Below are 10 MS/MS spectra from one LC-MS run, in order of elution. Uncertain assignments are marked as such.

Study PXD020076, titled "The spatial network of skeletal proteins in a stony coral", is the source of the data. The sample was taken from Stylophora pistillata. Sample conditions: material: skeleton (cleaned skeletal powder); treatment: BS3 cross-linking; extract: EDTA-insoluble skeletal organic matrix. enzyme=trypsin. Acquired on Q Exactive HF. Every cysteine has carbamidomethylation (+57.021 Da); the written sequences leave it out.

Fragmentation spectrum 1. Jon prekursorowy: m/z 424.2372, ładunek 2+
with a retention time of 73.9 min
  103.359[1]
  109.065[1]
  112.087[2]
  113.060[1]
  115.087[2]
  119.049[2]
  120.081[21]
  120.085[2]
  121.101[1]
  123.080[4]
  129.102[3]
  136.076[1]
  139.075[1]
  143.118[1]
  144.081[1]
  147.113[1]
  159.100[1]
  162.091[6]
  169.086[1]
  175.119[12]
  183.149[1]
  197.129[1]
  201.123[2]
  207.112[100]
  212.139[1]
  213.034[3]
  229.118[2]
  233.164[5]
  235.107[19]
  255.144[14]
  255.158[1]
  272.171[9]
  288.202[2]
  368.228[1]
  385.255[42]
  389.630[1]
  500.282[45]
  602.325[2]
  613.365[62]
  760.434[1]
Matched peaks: 207.112 (a2), 613.365 (y5), 500.282 (y4), 385.255 (y3), 120.081 (F immonium), 235.107 (b2), 255.144 (y2-NH3), 175.119 (y1), 272.171 (y2), 201.123 (int ID-CO), 229.118 (int ID), 112.087 (R-NH3 immonium), 368.228 (y3-NH3), 760.434 (y6)
ID: SFIDLPR, probability 95%

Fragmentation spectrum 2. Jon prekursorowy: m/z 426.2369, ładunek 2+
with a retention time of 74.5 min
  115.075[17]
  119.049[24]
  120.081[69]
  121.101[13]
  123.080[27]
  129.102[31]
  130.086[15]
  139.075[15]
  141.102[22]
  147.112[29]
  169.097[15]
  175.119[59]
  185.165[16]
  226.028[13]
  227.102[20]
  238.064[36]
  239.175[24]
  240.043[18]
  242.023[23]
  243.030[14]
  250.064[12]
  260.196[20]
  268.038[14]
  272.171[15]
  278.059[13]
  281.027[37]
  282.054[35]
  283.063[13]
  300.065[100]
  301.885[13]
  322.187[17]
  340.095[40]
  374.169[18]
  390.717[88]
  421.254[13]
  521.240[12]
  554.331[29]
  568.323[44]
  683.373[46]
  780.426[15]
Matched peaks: 390.717 (y6^2), 120.081 (F immonium), 683.373 (y5), 129.102 (y1-H2O), 147.112 (y1), 554.331 (y4), 141.102 (a2), 260.196 (y2), 374.169 (int PEF), 780.426 (y6), 169.097 (b2), 130.086 (y1-NH3), 521.240 (int PEFF)
ID: APEFFLK, probability 85%

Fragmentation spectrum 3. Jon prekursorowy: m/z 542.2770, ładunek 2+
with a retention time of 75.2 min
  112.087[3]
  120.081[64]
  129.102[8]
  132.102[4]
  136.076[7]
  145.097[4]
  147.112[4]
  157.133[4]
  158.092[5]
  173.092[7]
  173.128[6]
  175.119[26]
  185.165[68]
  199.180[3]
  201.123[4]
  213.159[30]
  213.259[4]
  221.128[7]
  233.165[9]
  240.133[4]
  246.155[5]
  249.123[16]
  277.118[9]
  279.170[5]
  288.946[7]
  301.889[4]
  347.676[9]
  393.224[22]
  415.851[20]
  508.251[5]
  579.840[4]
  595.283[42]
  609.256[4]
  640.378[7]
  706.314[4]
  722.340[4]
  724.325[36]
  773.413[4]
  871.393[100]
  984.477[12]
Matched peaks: 871.393 (y7), 185.165 (a2), 120.081 (F immonium), 595.283 (y5), 724.325 (y6), 213.159 (b2), 175.119 (y1), 393.224 (y3), 249.123 (int FE-CO), 984.477 (y8), 277.118 (int FE), 508.251 (y4), 246.155 (y2), 158.092 (y1-NH3), 706.314 (y6-H2O), 112.087 (R-NH3 immonium)
ID: VLFESDFAR, probability 99%

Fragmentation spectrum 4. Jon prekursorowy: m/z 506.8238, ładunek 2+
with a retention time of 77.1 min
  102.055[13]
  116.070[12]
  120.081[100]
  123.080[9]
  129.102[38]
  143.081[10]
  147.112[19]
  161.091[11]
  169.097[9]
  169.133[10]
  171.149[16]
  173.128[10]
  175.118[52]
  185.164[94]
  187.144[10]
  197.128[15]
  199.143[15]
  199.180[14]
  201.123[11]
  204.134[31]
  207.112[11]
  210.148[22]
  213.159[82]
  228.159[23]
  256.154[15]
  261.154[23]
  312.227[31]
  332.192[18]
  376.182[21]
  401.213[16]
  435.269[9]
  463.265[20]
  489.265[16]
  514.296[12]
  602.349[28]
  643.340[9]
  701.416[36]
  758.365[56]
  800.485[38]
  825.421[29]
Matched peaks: 185.164 (a2), 213.159 (b2), 800.485 (y7), 129.102 (y1-H2O), 701.416 (y6), 312.227 (b3), 602.349 (y5), 261.154 (y2), 376.182 (y3), 147.112 (y1), 489.265 (y4)
ID: VLVVLIDNK, probability 98%

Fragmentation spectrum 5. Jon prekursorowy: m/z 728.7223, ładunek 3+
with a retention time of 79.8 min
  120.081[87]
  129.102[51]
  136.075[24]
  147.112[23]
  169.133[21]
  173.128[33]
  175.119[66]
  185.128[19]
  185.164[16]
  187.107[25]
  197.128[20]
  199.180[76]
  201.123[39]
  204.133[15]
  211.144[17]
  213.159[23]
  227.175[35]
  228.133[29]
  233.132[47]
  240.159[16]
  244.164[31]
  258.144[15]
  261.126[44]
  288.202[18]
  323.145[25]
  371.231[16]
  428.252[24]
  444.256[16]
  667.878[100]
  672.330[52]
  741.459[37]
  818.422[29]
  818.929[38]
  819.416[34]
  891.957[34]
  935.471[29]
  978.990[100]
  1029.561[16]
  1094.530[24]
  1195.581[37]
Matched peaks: no ion series assigned
ID: no peptide assigned

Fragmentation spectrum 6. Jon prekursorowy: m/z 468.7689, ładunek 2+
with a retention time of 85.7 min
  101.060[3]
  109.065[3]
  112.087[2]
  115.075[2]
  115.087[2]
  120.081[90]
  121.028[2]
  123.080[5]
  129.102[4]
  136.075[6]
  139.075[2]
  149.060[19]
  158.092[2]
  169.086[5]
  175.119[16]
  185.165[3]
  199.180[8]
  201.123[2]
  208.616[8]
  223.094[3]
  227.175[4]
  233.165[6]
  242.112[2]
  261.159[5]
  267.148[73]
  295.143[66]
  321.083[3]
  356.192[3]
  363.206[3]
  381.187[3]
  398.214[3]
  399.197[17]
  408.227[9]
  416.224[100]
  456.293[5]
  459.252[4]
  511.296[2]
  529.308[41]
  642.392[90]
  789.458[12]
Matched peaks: 416.224 (y4), 120.081 (F immonium), 642.392 (y6), 267.148 (a2), 295.143 (b2), 529.308 (y5), 399.197 (y4-NH3), 175.119 (y1), 789.458 (y7), 408.227 (b3), 199.180 (int II-CO), 208.616 (y4^2), 233.165 (int FI-CO), 261.159 (int FI), 227.175 (int II), 398.214 (y4-H2O), 112.087 (R-NH3 immonium), 511.296 (y5-H2O), 158.092 (y1-NH3), 242.112 (int PGS)
ID: FFIIPGSR, probability 90%

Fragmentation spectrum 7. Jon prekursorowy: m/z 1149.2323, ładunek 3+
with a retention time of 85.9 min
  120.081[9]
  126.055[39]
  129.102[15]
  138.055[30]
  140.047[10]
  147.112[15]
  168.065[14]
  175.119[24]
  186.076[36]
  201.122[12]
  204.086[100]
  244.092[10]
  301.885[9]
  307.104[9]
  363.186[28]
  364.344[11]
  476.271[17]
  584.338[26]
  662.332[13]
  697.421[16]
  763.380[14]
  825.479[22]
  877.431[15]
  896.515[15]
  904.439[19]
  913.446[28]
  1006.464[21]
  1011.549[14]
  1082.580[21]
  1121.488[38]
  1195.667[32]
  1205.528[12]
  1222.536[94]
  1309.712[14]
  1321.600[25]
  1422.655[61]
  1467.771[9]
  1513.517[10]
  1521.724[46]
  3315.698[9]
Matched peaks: no ion series assigned
ID: unassigned

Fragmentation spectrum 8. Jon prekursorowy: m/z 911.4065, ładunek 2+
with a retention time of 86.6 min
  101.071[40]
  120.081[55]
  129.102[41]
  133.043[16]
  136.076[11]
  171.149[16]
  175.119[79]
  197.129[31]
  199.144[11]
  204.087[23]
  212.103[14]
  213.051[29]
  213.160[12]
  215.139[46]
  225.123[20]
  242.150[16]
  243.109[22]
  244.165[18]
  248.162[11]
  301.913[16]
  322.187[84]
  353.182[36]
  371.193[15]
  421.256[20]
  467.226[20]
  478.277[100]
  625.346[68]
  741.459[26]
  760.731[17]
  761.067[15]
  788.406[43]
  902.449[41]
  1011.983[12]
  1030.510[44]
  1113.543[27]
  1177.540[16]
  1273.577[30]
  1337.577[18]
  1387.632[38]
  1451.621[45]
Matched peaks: no ion series assigned
ID: no peptide assigned

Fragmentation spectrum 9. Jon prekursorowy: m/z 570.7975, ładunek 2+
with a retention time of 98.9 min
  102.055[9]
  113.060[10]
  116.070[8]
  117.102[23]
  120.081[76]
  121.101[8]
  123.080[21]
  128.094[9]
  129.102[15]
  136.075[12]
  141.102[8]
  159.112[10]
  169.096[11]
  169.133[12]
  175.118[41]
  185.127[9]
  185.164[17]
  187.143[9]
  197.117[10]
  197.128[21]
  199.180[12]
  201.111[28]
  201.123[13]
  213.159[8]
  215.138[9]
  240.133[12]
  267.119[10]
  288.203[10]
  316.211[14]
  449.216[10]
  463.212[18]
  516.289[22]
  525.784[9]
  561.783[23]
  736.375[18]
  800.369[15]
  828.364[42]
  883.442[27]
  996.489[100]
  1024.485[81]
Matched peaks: no ion series assigned
ID: not identified

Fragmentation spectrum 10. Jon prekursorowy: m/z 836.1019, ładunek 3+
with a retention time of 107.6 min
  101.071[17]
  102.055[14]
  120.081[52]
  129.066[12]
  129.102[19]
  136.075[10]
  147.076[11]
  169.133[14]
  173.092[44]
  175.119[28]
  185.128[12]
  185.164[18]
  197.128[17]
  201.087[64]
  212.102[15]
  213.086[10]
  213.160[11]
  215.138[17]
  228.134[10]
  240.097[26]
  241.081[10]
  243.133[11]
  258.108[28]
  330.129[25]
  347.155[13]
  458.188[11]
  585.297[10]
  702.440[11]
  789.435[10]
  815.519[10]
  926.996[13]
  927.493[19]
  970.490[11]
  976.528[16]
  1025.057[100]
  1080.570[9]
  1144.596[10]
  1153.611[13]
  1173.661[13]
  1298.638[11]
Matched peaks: 1025.057 (y19^2), 201.087 (b2), 120.081 (F immonium), 173.092 (a2), 258.108 (int EQ), 240.097 (int EQ-H2O), 330.129 (b3), 129.102 (y1-H2O), 927.493 (y17^2 M+1), 215.138 (int LE-CO), 197.128 (int PV), 101.071 (Q immonium), 976.528 (y18^2), 169.133 (int PV-CO), 102.055 (E immonium), 926.996 (y17^2), 1153.611 (y21^2), 1173.661 (y11), 185.128 (int AI), 458.188 (b4), 243.133 (int LE), 702.440 (y6), 1144.596 (y21-H2O^2), 815.519 (y7), 1080.570 (y20-NH3^2)
ID: AEEQPVFETSSKSAEAILESLIK, probability 90%